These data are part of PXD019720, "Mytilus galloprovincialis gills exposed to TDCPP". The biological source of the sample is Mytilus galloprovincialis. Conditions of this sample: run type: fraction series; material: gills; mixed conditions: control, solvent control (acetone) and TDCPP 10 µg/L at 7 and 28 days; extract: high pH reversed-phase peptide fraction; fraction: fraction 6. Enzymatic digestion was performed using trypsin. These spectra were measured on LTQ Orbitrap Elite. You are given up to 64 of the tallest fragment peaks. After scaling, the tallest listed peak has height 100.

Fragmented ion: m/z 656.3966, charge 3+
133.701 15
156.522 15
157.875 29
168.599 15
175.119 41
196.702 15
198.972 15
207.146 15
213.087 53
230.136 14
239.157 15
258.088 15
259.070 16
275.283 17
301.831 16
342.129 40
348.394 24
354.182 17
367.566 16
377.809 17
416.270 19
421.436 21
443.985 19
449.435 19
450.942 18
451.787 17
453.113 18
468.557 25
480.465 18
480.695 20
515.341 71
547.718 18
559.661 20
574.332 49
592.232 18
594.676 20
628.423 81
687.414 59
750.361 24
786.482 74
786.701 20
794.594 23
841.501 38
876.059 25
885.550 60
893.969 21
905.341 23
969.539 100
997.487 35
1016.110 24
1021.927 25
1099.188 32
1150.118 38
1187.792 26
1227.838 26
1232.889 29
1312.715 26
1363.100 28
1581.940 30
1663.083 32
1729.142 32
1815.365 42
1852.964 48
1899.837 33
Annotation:
- 175.12: y1 +R
- 574.33: y5
- 687.41: y6 +L
- 786.48: y7 +V
- 885.55: y8 +V
- 416.27: b2 +[+229.1629]-VS
- 515.34: b3 +V
- 628.42: b4 +I
- 969.54: b7 +PDE
- 342.13: PDE internal
Proposed peptide: [+229.1629]-VSVIPDEIVVLTGLQR (0.99)
Mods: a TMT 6/10/11-plex tag on the N-terminus
Formula: C86[13C]4H156N21[15N]O26
Error: +0.7 ppm
Bond coverage: 9 of 15
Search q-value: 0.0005
From protein: Disease resistance R13L4/SHOC-2-like LRR domain-containing protein (MGAL_10B024349, A0A8B6CF87)
Residues: 299-314